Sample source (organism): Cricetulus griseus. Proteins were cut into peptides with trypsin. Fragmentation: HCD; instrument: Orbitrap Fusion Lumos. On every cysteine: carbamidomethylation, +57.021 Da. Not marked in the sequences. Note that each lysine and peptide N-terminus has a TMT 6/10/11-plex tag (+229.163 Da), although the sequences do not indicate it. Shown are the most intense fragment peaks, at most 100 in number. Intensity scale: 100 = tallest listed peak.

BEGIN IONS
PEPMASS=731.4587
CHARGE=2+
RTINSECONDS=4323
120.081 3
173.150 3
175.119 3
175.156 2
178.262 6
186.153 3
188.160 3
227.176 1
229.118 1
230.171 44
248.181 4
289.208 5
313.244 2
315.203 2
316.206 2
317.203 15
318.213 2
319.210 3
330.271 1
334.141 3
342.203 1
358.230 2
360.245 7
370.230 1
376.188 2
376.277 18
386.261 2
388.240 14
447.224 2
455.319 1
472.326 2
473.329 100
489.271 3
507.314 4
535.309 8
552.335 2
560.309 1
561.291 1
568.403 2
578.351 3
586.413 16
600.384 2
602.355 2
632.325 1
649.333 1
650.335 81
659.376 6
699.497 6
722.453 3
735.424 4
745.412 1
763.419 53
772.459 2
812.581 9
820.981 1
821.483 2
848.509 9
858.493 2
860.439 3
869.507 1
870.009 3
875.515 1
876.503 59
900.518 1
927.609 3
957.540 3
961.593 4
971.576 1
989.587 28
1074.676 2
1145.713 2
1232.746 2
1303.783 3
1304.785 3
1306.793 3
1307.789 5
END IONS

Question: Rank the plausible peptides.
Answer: SAFDLLLPK (prob. 0.99)

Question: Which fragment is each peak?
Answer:
- y1, 376.277
- y2, 473.329
- y3, 586.413
- y4, 699.497
- y5, 812.581
- y6, 927.609
- y7, 1074.676
- y8, 1145.713
- b1, 317.203
- b2, 388.240
- b3, 535.309
- b4, 650.335
- b5, 763.419
- b6, 876.503
- b7, 989.587
- y2-H2O, 455.319
- y3-H2O, 568.403
- b2-H2O, 370.230
- b4-H2O, 632.325
- b5-H2O, 745.412
- b6-H2O, 858.493
- b7-H2O, 971.576
- a1, 289.208
- a2, 360.245
- a3, 507.314
- a5, 735.424
- a6, 848.509
- a7, 961.593
- precursor-H2O(2+), 722.453
- int. LL, 227.176
- int. DL, 229.118
- int. AFD, 334.141
- int. DLL, 342.203
- int. FDL, 376.188
- int. AFDL, 447.224
- int. FDLL, 489.271
- immonium F, 120.081
- intact tag, 230.171

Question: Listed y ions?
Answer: y1, y2, y3, y4, y5, y6, y7 and y8.